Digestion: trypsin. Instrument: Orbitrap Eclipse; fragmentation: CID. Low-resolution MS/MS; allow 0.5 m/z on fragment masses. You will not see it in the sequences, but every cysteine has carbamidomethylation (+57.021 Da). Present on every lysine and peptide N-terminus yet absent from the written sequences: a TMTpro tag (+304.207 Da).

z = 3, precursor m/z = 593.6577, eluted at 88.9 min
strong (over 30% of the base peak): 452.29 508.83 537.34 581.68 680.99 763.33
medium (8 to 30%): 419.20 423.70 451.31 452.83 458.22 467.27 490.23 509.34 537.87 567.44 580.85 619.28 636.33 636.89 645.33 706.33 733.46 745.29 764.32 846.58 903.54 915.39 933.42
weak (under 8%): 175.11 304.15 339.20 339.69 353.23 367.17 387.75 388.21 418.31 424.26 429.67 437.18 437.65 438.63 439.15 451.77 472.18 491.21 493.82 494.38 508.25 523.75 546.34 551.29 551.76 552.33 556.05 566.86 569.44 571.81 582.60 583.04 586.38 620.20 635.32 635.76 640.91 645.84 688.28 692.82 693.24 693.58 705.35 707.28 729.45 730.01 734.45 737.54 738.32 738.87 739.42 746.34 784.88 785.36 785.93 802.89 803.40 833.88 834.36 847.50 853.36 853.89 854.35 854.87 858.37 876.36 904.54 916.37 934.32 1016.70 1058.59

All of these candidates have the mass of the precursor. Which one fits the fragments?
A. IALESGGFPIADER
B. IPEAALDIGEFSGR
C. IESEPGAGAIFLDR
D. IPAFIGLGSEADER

IPAFIGLGSEADER, listed as D.

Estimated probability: 0.99
Interpreted peaks:
175.11  y1
304.15  y2
418.31  b1
419.20  y3
452.29  b6^2
458.22  y9-18^2
467.27  y9^2
472.18  y4-18
490.23  y4
491.21  y4 13C
508.83  b7^2
523.75  y10^2
537.34  b8^2
580.85  b9^2
586.38  b3
619.28  y5
620.20  y5 13C
636.33  b10-18^2
645.33  b10^2
680.99  b11^2
706.33  y6
707.28  y6 13C
733.46  b4
734.45  b4 13C
745.29  y7-18
763.33  y7
764.32  y7 13C
802.89  b13^2
846.58  b5
847.50  b5 13C
876.36  y8
903.54  b6
904.54  b6 13C
915.39  y9-18
933.42  y9
934.32  y9 13C
1016.70  b7